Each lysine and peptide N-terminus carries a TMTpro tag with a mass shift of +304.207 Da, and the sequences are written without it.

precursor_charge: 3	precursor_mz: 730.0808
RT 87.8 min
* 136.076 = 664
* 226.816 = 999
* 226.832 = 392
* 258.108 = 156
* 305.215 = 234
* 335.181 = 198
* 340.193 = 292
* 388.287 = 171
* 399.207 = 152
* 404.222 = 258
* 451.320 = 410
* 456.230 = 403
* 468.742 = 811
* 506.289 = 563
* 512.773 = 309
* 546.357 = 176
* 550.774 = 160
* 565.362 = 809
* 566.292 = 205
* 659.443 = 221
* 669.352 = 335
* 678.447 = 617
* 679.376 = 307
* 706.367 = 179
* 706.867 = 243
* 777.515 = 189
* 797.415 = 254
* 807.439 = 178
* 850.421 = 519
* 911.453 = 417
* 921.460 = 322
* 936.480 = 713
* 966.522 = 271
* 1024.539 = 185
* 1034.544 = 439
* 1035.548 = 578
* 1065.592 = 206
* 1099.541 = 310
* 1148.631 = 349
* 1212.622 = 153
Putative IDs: {"M(ox)NLQEYLQAVINK": "99%"}
Mods: oxidation on M1; Formula: C85[13C]14H164N20[15N]4O28S; Calculated mass: 2187.2219 Da; Intensity explained: 40%; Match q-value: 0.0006; Protein: Uncharacterized protein (Bd1797, Q6MM47); Protein's organism: Bdellovibrio bacteriovorus; Observed mass: 2187.221 Da; Cleavage: one end was not made by the enzyme
Peak identities:
* 136.076 = 664 (imm Y)
* 226.816 = 999 (?)
* 226.832 = 392 (?)
* 258.108 = 156 (?)
* 305.215 = 234 (intact tag)
* 335.181 = 198 (?)
* 340.193 = 292 (?)
* 388.287 = 171 (?)
* 399.207 = 152 (?)
* 404.222 = 258 (?)
* 451.320 = 410 (y(1))
* 456.230 = 403 (?)
* 468.742 = 811 (?)
* 506.289 = 563 (?)
* 512.773 = 309 (?)
* 546.357 = 176 (?)
* 550.774 = 160 (?)
* 565.362 = 809 (y(2))
* 566.292 = 205 (b(2))
* 659.443 = 221 (?)
* 669.352 = 335 (?)
* 678.447 = 617 (y(3))
* 679.376 = 307 (b(3))
* 706.367 = 179 (?)
* 706.867 = 243 (?)
* 777.515 = 189 (y(4))
* 797.415 = 254 (?)
* 807.439 = 178 (b(4))
* 850.421 = 519 (?)
* 911.453 = 417 (?)
* 921.460 = 322 (?)
* 936.480 = 713 (b(5))
* 966.522 = 271 (?)
* 1024.539 = 185 (?)
* 1034.544 = 439 (?)
* 1035.548 = 578 (b(6)-CH4SO)
* 1065.592 = 206 (?)
* 1099.541 = 310 (b(6))
* 1148.631 = 349 (b(7)-CH4SO)
* 1212.622 = 153 (b(7))

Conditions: Digestion of the proteins employed trypsin. The peptides were measured on Orbitrap Fusion Lumos.